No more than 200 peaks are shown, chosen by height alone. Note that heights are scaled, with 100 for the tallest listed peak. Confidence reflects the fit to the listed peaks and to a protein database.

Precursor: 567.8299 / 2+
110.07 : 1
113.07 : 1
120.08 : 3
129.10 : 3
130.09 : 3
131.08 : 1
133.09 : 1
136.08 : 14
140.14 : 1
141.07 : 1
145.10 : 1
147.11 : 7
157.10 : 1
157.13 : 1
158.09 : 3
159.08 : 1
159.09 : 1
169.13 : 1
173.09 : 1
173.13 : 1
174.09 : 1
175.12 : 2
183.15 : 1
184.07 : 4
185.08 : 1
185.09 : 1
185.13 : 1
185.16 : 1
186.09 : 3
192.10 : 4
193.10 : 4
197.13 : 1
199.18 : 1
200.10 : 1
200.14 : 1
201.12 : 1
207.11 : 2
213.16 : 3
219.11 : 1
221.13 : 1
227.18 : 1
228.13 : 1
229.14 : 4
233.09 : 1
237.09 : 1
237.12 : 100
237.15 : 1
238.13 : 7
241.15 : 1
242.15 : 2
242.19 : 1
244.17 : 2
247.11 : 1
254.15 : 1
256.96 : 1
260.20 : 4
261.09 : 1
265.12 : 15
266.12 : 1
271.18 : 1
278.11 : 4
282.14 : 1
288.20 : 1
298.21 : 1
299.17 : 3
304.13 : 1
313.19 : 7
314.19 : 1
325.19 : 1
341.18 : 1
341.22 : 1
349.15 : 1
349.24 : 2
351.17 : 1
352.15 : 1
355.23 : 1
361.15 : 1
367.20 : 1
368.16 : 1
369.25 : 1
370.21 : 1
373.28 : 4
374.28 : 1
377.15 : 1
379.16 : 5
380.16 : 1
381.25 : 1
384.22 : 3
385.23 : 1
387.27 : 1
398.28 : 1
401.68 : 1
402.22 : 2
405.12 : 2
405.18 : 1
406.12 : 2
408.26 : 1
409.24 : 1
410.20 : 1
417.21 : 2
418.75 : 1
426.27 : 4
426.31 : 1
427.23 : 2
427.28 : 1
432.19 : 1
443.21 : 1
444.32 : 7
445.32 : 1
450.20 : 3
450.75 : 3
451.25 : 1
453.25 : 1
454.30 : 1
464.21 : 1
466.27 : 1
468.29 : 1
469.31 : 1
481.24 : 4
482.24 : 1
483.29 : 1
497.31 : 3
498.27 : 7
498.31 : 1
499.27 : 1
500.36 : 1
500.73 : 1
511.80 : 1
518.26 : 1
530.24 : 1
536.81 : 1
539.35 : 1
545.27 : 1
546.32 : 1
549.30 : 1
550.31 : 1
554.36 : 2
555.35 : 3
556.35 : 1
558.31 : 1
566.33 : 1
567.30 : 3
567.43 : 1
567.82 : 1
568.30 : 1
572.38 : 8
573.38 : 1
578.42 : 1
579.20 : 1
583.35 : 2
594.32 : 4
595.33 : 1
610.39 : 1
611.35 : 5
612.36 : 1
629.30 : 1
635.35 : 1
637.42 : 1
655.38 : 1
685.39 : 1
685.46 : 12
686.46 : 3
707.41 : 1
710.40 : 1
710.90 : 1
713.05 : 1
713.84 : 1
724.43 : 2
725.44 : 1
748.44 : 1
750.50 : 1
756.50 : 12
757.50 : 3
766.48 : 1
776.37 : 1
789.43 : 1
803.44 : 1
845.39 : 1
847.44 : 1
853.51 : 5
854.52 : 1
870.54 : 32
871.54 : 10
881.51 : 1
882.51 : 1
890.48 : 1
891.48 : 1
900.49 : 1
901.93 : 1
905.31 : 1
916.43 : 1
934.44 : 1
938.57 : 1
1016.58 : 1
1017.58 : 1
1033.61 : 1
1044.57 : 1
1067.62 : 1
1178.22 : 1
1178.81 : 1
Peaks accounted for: 129.10 -> y1-H2O, 130.09 -> y1-NH3, 136.08 -> immonium Y, 147.11 -> y1, 157.13 -> internal AL-CO, 158.09 -> internal NA-CO, 185.13 -> internal AL, 186.09 -> internal NA, 199.18 -> internal LI-CO, 200.10 -> internal QA, 227.18 -> internal LI, 237.12 -> a2, 238.13 -> a2 M+1, 242.15 -> internal LQ, 242.19 -> y2-H2O, 247.11 -> b2-H2O, 260.20 -> y2, 265.12 -> b2, 266.12 -> b2 M+1, 278.11 -> internal YN, 298.21 -> internal ALI, 299.17 -> internal NAL, 313.19 -> internal ALQ, 314.19 -> internal ALQ M+1, 349.15 -> internal YNA, 351.17 -> a3, 361.15 -> b3-H2O, 373.28 -> y3, 374.28 -> y3 M+1, 379.16 -> b3, 380.16 -> b3 M+1, 384.22 -> internal ALQA, 385.23 -> internal ALQA M+1, 426.27 -> internal LQAL, 426.31 -> y4-H2O, 427.23 -> internal NALQ, 427.28 -> internal LQAL M+1, 432.19 -> b4-H2O, 444.32 -> y4, 445.32 -> y4 M+1, 450.20 -> b4, 545.27 -> b5-H2O, 555.35 -> y5-NH3, 556.35 -> y5-NH3 M+1, 567.82 -> p²⁺, 572.38 -> y5, 573.38 -> y5 M+1, 685.46 -> y6, 686.46 -> y6 M+1, 756.50 -> y7, 757.50 -> y7 M+1, 853.51 -> y8-NH3, 854.52 -> y8-NH3 M+1, 870.54 -> y8, 871.54 -> y8 M+1, 1016.58 -> y9-NH3, 1017.58 -> y9-NH3 M+1, 1033.61 -> y9
Best candidate: TYNALQALIK, 99%
Modified residues: none; Molecular formula: C52H87N13O15; Monoisotopic mass: 1133.6445 Da; Protein match: NAD/FAD-utilizing protein possibly involved in translation (A0A0F7SV64); Species: Phaffia rhodozyma; Order not shown by the fragments: none

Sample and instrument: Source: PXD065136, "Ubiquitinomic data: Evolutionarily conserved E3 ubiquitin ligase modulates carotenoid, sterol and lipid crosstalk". The specimen is from Phaffia rhodozyma. Recorded for this sample: strain: CBS 6938; material: cells; time: 12 h culture; extract: K-ε-GG ubiquitin remnant peptide enrichment. Proteins were proteolysed with trypsin. Fragmentation by HCD; spectra measured on Q Exactive HF-X.